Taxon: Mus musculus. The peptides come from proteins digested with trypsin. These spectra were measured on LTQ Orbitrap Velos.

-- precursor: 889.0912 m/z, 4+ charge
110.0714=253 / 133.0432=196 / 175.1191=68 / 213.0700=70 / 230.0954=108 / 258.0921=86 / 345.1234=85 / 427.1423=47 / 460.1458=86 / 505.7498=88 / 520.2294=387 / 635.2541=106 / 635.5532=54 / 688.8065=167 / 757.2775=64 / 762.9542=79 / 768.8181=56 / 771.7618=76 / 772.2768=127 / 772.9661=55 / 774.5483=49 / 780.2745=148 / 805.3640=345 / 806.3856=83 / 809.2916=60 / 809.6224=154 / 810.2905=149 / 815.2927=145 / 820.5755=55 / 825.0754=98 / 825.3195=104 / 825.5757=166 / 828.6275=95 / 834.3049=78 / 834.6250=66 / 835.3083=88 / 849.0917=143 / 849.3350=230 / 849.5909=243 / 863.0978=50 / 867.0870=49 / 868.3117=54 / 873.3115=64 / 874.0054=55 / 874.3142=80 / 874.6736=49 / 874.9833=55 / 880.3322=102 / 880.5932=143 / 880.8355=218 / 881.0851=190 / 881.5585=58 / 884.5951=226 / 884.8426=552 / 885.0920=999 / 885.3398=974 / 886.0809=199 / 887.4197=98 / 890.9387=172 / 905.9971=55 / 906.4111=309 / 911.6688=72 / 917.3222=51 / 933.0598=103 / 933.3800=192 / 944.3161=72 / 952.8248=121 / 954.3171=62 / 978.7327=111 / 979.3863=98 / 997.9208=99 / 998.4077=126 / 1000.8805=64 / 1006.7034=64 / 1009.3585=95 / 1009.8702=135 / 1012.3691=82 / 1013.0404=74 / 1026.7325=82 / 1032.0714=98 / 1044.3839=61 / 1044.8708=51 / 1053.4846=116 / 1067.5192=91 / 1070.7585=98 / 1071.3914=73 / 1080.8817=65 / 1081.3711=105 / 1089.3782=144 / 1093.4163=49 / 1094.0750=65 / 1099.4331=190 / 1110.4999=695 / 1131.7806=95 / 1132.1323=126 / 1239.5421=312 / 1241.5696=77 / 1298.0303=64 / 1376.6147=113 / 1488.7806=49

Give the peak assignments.
110.0714 (immonium H); 133.0432 (a1); 175.1191 (y1); 230.0954 (a2); 258.0921 (b2); 345.1234 (b3); 427.1423 (int C[Carbamidomethyl]HE); 460.1458 (b4); 520.2294 (y4); 635.2541 (y5); 635.5532 (b16^3); 688.8065 (y12^2); 768.8181 (y13^2); 771.7618 (b13-NH3^2); 772.2768 (b19^3); 780.2745 (b13^2); 805.3640 (y7); 815.2927 (b20^3); 834.3049 (b21^3); 849.0917 (y29^4); 849.3350 (y29^4+i); 849.5909 (y29^4+2i); 884.5951 (prec-H2O^4); 884.8426 (prec-NH3^4); 885.0920 (prec-NH3^4+i); 885.3398 (prec-NH3^4+2i); 906.4111 (y8); 933.0598 (y24^3); 944.3161 (b16-NH3^2); 952.8248 (b16^2); 978.7327 (y25^3); 997.9208 (y17^2); 1009.3585 (b17^2); 1032.0714 (y26^3); 1053.4846 (y9); 1080.8817 (b18-NH3^2); 1089.3782 (b18^2); 1099.4331 (y28^3); 1110.4999 (y10); 1131.7806 (y29^3); 1239.5421 (y11); 1298.0303 (y22-NH3^2); 1376.6147 (y12)

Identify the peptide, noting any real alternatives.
{"C[Carbamidomethyl]PSDC[Carbamidomethyl]HGQGRC[Carbamidomethyl]EDGQC[Carbamidomethyl]IC[Carbamidomethyl]HEGFTGLDC[Carbamidomethyl]GQR": "99%"}